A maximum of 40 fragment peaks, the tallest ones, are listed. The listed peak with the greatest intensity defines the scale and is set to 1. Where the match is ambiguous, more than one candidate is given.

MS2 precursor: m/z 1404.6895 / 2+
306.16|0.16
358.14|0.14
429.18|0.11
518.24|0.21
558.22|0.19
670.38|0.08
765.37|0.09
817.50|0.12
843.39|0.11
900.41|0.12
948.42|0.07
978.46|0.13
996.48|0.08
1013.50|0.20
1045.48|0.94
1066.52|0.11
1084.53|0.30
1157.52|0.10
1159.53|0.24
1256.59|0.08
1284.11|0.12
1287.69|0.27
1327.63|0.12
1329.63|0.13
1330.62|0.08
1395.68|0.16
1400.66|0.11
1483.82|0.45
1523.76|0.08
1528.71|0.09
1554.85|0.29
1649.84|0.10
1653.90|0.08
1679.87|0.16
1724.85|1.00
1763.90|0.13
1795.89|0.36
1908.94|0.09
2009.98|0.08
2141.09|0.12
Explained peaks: y2+ 306.16, y4+ 518.24, y8+ 948.42, y9+ 1045.48, y10+ 1159.53, y12+ 1329.63, y13+ 1400.66, y14+ 1528.71, y16+ 1724.85, y17+ 1795.89, y18+ 1908.94, y19+ 2009.98, y24++ 1284.11, b8+ 900.41, b9+ 1013.50, b10+ 1084.53, b16+ 1649.84, b17+ 1763.90, b9-NH3+ 996.48, b10-H2O+ 1066.52, precursor-H2O++ 1395.68, internal-PME 358.14, internal-PMEA 429.18, internal-PMEAE 558.22
Putative IDs:
  QLPMEAETLAPVQAAVNPPTMTPDMR - almost certain, 99%
Molecular formula: C120H198N32O39S3
Monoisotopic mass: 2807.3656 Da
Precursor error: -0.4 ppm
Protein match: WW domain-containing transcription regulator protein 1 (WWTR1, Q9GZV5)
Location: 264-289
Taxon: Homo sapiens
Order taken from the database: Q1-L2, P3-E7, P11-V12, A15-V16, P19-T22, P23-D24, M25-R26

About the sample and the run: The sample analysed here came from Homo sapiens. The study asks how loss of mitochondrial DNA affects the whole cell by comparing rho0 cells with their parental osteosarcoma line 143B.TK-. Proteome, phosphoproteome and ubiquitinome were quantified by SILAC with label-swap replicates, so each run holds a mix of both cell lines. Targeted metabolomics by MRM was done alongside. Recorded for this sample: material: cells; strain: 143B.TK- and its rho0 derivative (mixed); method: SILAC labelling, Q Exactive; silac mix: rho0 cells versus parental 143B.TK- cells. Digestion enzyme: trypsin. Fragmented using HCD.